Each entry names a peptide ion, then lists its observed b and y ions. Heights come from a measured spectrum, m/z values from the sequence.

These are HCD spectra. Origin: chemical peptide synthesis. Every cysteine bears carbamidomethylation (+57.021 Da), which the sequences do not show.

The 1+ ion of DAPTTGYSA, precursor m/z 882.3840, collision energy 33
- 177.087 | 30 = y2
- 187.071 | 10 = b2
- 284.124 | 26 = b3
- 340.150 | 31 = y3
- 385.172 | 16 = b4
- 397.172 | 10 = y4
- 486.219 | 7 = b5
- 498.219 | 35 = y5
- 543.241 | 28 = b6
- 599.267 | 11 = y6
- 696.320 | 100 = y7
- 706.304 | 16 = b7
- 767.357 | 2 = y8
- 793.336 | 4 = b8

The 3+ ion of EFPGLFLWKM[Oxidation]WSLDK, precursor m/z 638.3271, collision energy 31
- 147.113 | 17 = y1
- 262.140 | 21 = y2
- 277.118 | 18 = b2
- 375.224 | 9 = y3
- 462.256 | 19 = y4
- 555.276 | 9 = y8²⁺
- 611.818 | 12 = y9²⁺
- 648.335 | 16 = y5
- 685.352 | 30 = y10²⁺
- 741.894 | 13 = y11²⁺
- 769.879 | 3 = b12²⁺
- 770.405 | 48 = y12²⁺
- 795.371 | 18 = y6
- 818.931 | 100 = y13²⁺
- 892.466 | 3 = y14²⁺
- 923.466 | 12 = y7
- 1109.545 | 17 = y8
- 1222.629 | 8 = y9
- 1369.697 | 4 = y10

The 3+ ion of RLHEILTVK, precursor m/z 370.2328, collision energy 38
- 147.113 | 50 = y1
- 204.129 | 28 = b3²⁺
- 246.181 | 21 = y2
- 268.651 | 67 = b4²⁺
- 270.192 | 38 = b2
- 325.193 | 22 = b5²⁺
- 347.229 | 16 = y3
- 381.735 | 1 = b6²⁺
- 407.251 | 90 = b3
- 460.313 | 8 = y4
- 536.294 | 100 = b4
- 573.397 | 2 = y5
- 649.378 | 26 = b5
- 762.462 | 5 = b6

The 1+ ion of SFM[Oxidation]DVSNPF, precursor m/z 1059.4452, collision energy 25
- 235.108 | 3 = b2
- 263.139 | 48 = y2
- 377.182 | 20 = y3
- 382.143 | 10 = b3
- 464.214 | 4 = y4
- 497.170 | 74 = b4
- 563.282 | 1 = y5
- 596.238 | 100 = b5
- 678.309 | 3 = y6
- 683.271 | 33 = b6
- 797.313 | 52 = b7
- 825.345 | 5 = y7
- 894.366 | 10 = b8

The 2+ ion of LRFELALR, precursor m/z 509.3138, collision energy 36
- 175.119 | 92 = y1
- 270.192 | 17 = b2
- 288.203 | 6 = y2
- 359.240 | 11 = y3
- 365.716 | 3 = b6²⁺
- 417.261 | 2 = b3
- 452.772 | 12 = y7²⁺
- 472.324 | 40 = y4
- 546.303 | 32 = b4
- 601.367 | 25 = y5
- 659.388 | 29 = b5
- 730.425 | 79 = b6
- 748.435 | 100 = y6
- 843.509 | 24 = b7

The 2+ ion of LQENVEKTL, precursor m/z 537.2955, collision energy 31
- 132.102 | 25 = y1
- 233.150 | 63 = y2
- 242.150 | 100 = b2
- 361.245 | 53 = y3
- 371.193 | 18 = b3
- 471.748 | 46 = b8²⁺
- 480.753 | 17 = y8²⁺
- 490.287 | 37 = y4
- 584.304 | 18 = b5
- 703.398 | 28 = y6
- 832.441 | 97 = y7
- 942.489 | 17 = b8
- 960.500 | 21 = y8

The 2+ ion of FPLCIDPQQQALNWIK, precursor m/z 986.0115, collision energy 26
- 147.113 | 6 = y1
- 245.128 | 19 = b2
- 260.197 | 12 = y2
- 358.213 | 19 = b3
- 446.276 | 19 = y3
- 518.243 | 31 = b4
- 560.319 | 25 = y4
- 631.327 | 31 = b5
- 673.403 | 12 = y5
- 744.440 | 12 = y6
- 746.354 | 100 = b6
- 807.409 | 6 = y13²⁺
- 863.951 | 6 = y14²⁺
- 872.499 | 12 = y7
- 912.477 | 38 = y15²⁺
- 971.466 | 6 = b8
- 1000.557 | 6 = y8
- 1099.524 | 6 = b9
- 1225.669 | 94 = y10
- 1227.583 | 6 = b10
- 1340.696 | 38 = y11
- 1453.780 | 12 = y12

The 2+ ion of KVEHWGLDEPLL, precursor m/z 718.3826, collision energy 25
- 132.102 | 2 = y1
- 228.171 | 2 = b2
- 245.186 | 6 = y2
- 342.239 | 61 = y3
- 357.213 | 4 = b3
- 471.281 | 8 = y4
- 483.246 | 13 = b8²⁺
- 494.272 | 13 = b4
- 547.767 | 15 = b9²⁺
- 586.308 | 2 = y5
- 596.293 | 77 = b10²⁺
- 652.835 | 100 = b11²⁺
- 680.352 | 13 = b5
- 699.392 | 1 = y6
- 737.373 | 3 = b6
- 756.414 | 5 = y7
- 850.457 | 8 = b7
- 942.493 | 6 = y8
- 965.484 | 13 = b8
- 1079.552 | 3 = y9
- 1094.526 | 45 = b9
- 1208.595 | 1 = y10
- 1304.663 | 2 = b11

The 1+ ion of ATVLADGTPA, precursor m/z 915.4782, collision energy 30
- 173.092 | 11 = b2
- 187.108 | 100 = y2
- 272.160 | 52 = b3
- 288.155 | 8 = y3
- 385.245 | 67 = b4
- 456.282 | 27 = b5
- 531.241 | 5 = y6
- 571.309 | 20 = b6
- 628.330 | 12 = b7
- 729.378 | 22 = b8

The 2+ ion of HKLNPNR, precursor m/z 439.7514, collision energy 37
- 175.119 | 33 = y1
- 266.161 | 14 = b2
- 371.222 | 7 = y6²⁺
- 379.245 | 2 = b3
- 386.215 | 25 = y3
- 493.288 | 2 = b4
- 500.258 | 27 = y4
- 613.342 | 100 = y5
- 704.384 | 1 = b6
- 741.437 | 53 = y6

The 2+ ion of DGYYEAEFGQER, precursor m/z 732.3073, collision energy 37
- 173.056 | 8 = b2
- 175.119 | 41 = y1
- 304.162 | 11 = y2
- 336.119 | 50 = b3
- 432.220 | 7 = y3
- 489.242 | 46 = y4
- 499.182 | 3 = b4
- 628.225 | 1 = b5
- 636.310 | 79 = y5
- 765.353 | 42 = y6
- 836.390 | 100 = y7
- 965.432 | 70 = y8
- 1128.496 | 45 = y9
- 1291.559 | 1 = y10

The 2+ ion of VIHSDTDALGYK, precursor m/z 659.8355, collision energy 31
- 147.113 | 13 = y1
- 213.160 | 3 = b2
- 310.176 | 4 = y2
- 350.219 | 18 = b3
- 367.198 | 9 = y3
- 437.251 | 2 = b4
- 480.282 | 3 = y4
- 551.319 | 8 = y5
- 553.759 | 100 = y10²⁺
- 610.301 | 6 = y11²⁺
- 767.393 | 4 = y7
- 839.389 | 4 = b8
- 882.420 | 9 = y8
- 969.452 | 41 = y9
- 1009.495 | 4 = b10
- 1106.511 | 14 = y10